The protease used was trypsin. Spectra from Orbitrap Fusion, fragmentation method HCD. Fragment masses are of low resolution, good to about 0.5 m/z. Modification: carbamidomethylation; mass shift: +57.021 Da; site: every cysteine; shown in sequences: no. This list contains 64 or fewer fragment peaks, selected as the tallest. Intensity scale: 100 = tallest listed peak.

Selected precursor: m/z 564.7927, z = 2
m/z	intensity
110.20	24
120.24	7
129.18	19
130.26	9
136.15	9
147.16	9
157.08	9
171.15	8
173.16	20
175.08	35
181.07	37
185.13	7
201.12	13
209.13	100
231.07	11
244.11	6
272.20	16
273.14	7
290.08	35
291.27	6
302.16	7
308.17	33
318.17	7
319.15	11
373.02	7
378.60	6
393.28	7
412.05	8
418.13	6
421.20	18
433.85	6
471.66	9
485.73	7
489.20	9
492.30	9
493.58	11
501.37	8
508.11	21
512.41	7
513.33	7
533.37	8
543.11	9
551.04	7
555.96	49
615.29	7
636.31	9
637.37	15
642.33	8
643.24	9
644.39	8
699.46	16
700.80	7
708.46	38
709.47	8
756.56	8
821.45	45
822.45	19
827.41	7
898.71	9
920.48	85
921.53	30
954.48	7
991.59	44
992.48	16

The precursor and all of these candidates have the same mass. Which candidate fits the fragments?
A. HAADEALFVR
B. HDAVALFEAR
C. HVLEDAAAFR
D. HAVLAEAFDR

Candidate D: HAVLAEAFDR. Tally of matched b and y ions: 7 for A, 4 for B, 4 for C and 14 for D.

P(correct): 0.99
Matched peaks:
mz,ion
209.13,b2
920.48,y8
555.96,precursor-18^2
821.45,y7
991.59,y9
708.46,y6
181.07,a2
175.08,y1
290.08,y2
308.17,b3
921.53,y8 iso1
508.11,y4
822.45,y7 iso1
421.20,b4
272.20,y2-18
992.48,y9 iso1
637.37,y5
319.15,y5^2
157.08,y1-18
492.30,b5
709.47,y6 iso1
954.48,b9
120.24,imm F
393.28,a4